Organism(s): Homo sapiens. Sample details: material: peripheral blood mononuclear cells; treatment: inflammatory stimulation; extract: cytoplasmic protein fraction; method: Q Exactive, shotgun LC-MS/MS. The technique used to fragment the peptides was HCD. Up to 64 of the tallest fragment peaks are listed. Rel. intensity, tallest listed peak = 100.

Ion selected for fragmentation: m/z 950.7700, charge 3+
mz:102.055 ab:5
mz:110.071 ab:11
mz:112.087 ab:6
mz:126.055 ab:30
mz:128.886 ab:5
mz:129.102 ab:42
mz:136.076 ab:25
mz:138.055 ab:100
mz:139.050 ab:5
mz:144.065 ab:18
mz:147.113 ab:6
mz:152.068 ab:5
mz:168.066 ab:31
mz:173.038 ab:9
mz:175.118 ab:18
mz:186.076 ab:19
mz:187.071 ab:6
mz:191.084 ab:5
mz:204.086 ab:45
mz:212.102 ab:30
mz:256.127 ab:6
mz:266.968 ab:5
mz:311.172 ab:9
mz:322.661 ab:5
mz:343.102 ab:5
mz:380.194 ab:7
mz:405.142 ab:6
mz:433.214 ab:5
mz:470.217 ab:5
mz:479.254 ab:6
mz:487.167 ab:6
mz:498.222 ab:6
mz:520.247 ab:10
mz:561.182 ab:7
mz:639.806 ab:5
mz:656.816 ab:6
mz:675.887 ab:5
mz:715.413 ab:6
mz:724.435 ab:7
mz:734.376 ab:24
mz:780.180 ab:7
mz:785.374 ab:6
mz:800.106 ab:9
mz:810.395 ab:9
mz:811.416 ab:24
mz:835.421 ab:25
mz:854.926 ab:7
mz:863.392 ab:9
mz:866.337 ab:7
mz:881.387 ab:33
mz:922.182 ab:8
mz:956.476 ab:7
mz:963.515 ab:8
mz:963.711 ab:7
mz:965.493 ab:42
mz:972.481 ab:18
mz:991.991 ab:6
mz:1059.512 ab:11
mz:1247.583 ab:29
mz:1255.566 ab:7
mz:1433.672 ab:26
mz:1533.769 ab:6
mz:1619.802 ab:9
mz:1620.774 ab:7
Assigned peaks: a1 102.06, imm H 110.07, imm R-NH3 112.09, y1 175.12, internal PNV 311.17, internal MSGE 405.14, y5 433.21, y6 520.25, y8 734.38, y17(2+) 810.40, y9 835.42, y20-H2O(2+) 956.48, y20(2+) 965.49, y10 972.48, y21-H2O(2+) 991.99, y11 1059.51, y13 1247.58, y15 1433.67, y17 1619.80
Leading candidate: [Acetyl]-SRMSGEC[Carbamidomethyl]APNVSVSVSTSHTTISGGGSR
Confidence: strong, 90%
Modifications: acetylation on the N-terminus and carbamidomethylation on C7; Elemental formula: C112H188N38O45S2; Theoretical neutral mass: 2849.3032 Da; Share of listed intensity explained: 31%; Taxon: Homo sapiens; Residues whose order the peaks leave open: S1-A8, P9-V11, S12-V13, S14-V15, S16-T17, T21-I22, G24-S27